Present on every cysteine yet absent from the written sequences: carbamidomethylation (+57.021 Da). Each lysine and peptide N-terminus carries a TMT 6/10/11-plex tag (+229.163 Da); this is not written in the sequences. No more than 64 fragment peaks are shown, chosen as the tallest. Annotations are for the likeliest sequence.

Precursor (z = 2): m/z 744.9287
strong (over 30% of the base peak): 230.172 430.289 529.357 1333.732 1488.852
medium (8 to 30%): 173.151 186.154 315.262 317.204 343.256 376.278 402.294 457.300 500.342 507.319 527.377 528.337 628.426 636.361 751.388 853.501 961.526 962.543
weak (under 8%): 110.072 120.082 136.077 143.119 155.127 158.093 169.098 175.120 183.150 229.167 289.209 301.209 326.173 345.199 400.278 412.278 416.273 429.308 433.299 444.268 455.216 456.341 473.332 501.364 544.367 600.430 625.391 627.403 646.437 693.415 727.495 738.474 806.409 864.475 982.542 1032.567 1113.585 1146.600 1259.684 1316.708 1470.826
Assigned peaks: 376.278 [y1 +K] | 507.319 [y2 +M] | 636.361 [y3 +E] | 751.388 [y4 +D] | 864.475 [y5 +I] | 961.526 [y6 +P] | 1032.567 [y7 +A] | 1146.600 [y8 +N] | 343.256 [b1 +L] | 457.300 [b2 +N] | 528.337 [b3 +A] | 625.391 [b4 +P] | 738.474 [b5 +I] | 853.501 [b6 +D] | 982.542 [b7 +E] | 1113.585 [b8 +M] | 315.262 [a1] | 429.308 [a2] | 500.342 [a3] | 1488.852 [prec] | 326.173 [int PID] | 455.216 [int PIDE] | 230.172 [whole tag]
Peptide: LNAPIDEMK (prob. 0.99)
Theoretical neutral mass: 1487.8423 Da; Intensity explained: 56%; Bonds covered: 8 of 8; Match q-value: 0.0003; From protein: Carboxyltransferase (H16_A0177, Q0KF92); Protein positions: 521-529; Termini: one end was not made by the enzyme; Order not fixed by the main ion series: none

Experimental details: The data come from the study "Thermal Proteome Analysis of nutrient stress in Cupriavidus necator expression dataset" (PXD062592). The origin of the sample is Cupriavidus necator H16. Experimental condition: strain: H16; material: cells. Proteins were proteolysed with trypsin. The instrument used was Q Exactive. Peaks come from MaxQuant's processed lists, in which most multiply charged fragments are given as 1+.